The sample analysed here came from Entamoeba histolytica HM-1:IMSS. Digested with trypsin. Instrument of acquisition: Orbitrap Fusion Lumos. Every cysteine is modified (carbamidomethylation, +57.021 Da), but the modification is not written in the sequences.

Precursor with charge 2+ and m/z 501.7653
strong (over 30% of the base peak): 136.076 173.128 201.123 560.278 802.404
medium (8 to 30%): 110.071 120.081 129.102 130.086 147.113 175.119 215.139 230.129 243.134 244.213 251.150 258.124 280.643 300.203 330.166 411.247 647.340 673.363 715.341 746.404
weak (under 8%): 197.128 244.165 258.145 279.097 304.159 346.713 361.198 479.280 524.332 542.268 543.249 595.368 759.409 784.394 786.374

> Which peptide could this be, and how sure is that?
1. SIEIPSNSR | 0.99

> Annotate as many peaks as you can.
* 173.128 = a2
* 175.119 = y1
* 201.123 = b2
* 215.139 = int IE-CO
* 243.134 = int IE
* 280.643 = y5(2+)
* 330.166 = b3
* 542.268 = y5-H2O
* 543.249 = y5-NH3
* 560.278 = y5
* 673.363 = y6
* 784.394 = y7-H2O
* 802.404 = y7

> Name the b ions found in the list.
b2 and b3.

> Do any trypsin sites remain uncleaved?
None present.

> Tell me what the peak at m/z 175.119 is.
m/z 175.119 is labelled y1, which refers to the last residue (R), charge 1+.

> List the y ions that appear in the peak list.
y1, y5, y6 and y7.